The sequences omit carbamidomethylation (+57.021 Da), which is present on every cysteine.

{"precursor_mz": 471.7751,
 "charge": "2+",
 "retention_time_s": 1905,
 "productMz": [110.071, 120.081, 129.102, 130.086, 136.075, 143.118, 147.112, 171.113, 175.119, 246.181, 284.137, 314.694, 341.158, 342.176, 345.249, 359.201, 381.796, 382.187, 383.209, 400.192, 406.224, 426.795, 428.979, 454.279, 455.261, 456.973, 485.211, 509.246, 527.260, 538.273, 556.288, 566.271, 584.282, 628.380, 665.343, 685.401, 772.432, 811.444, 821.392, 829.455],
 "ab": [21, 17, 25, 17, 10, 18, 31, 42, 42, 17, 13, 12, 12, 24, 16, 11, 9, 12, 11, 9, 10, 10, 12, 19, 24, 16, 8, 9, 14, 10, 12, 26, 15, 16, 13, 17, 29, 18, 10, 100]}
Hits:
- IGSGPWVVK (confidence 99%)
Mods: none
Elemental formula: C45H71N11O11
Matched intensity: 53%
Cleavages seen: 7 of 8
Observed mass: 941.536 Da
Order not fixed by the main ion series: P5-W6
Explained peaks:
| m/z | ion |
|---|---|
| 147.112 | y1 |
| 246.181 | y2 |
| 345.249 | y3 |
| 628.380 | y5 |
| 314.694 | y5^2 |
| 685.401 | y6 |
| 772.432 | y7 |
| 829.455 | y8 |
| 171.113 | b2 |
| 129.102 | y1-H2O |
| 130.086 | y1-NH3 |
| 811.444 | y8-H2O |
| 406.224 | y8-H2O^2 |
| 143.118 | a2 |
| 284.137 | int. PW |
| 341.158 | int. GPW |
| 383.209 | int. PWV |

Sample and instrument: Proteolysis: trypsin. Spectra were acquired by HCD fragmentation; the instrument was Q Exactive.